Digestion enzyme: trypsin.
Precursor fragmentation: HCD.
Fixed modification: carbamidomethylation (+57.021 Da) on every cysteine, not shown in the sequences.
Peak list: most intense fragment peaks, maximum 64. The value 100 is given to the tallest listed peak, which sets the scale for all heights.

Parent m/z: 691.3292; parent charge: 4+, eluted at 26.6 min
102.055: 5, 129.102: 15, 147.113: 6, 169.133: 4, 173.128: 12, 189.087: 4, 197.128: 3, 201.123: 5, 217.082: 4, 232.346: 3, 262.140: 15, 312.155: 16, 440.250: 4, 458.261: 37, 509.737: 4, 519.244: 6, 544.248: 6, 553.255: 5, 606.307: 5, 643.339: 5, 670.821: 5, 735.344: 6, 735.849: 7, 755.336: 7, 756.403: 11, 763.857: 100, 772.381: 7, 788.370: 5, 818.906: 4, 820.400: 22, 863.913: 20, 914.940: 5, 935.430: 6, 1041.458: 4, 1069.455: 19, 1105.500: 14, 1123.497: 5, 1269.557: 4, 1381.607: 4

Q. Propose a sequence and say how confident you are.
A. LSDKSSTSETSLGEERAPDEGGAPVDK (confidence 99%)

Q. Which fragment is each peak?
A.
y1: 147.113
y2: 262.140
y4: 458.261
y7: 643.339
y8: 772.381
y12^2+: 606.307
y13^2+: 670.821
y14^2+: 735.344
y15^2+: 763.857
y16^2+: 820.400
y17^2+: 863.913
b2: 201.123
b9: 935.430
b11: 1123.497
y1-H2O: 129.102
y4-H2O: 440.250
y11-H2O^2+: 519.244
y15-NH3^2+: 755.336
b8-H2O: 788.370
b10-H2O^2+: 509.737
b11-H2O: 1105.500
b11-H2O^2+: 553.255
a2: 173.128
PV-CO internal: 169.133
ST internal: 189.087
PV internal: 197.128
SE internal: 217.082
PVD internal: 312.155
Imm-E: 102.055
y14^2+ isotope: 735.849

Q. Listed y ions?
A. y1, y2, y4, y7, y8, y12, y13, y14, y15, y16 and y17.